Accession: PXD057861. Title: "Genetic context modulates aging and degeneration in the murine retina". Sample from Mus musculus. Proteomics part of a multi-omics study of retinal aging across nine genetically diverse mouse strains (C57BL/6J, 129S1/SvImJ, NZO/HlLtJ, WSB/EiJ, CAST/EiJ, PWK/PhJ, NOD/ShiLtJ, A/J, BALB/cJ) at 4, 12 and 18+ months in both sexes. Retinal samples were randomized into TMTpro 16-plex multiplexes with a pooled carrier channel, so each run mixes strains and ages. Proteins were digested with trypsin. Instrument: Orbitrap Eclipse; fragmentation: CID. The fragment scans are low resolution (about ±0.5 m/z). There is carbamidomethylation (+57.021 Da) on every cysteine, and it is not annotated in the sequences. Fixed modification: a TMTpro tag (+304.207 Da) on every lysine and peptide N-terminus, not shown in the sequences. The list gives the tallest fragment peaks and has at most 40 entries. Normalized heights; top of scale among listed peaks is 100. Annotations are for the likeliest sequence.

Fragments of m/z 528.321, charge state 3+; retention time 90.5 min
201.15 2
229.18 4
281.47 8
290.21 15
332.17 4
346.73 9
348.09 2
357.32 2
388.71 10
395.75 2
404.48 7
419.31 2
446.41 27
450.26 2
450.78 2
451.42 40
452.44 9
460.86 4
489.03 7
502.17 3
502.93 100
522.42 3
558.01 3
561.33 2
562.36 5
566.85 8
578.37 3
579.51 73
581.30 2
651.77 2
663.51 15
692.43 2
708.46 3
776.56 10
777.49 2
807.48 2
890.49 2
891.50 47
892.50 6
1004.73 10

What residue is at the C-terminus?
K, lysine.

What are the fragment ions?
451.42 (y1 +K) | 579.51 (y2 +Q) | 290.21 (y2^2+) | 692.43 (y3 +I) | 346.73 (y3^2+) | 807.48 (y4 +D) | 404.48 (y4^2+) | 460.86 (y5^2+ +I) | 419.31 (b1 +N) | 663.51 (b3 +LM) | 776.56 (b4 +I) | 388.71 (b4^2+) | 891.50 (b5 +D) | 446.41 (b5^2+) | 1004.73 (b6 +I) | 502.93 (b6^2+) | 566.85 (b7^2+ +Q) | 562.36 (y2-NH3) | 558.01 (b7-H2O^2+) | 522.42 (p-H2O^3+) | 452.44 (y1 13C) | 777.49 (b4 13C) | 892.50 (b5 13C)

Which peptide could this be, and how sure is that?
- NLMIDIQK	0.99

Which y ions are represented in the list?
y1, y2, y3, y4 and y5.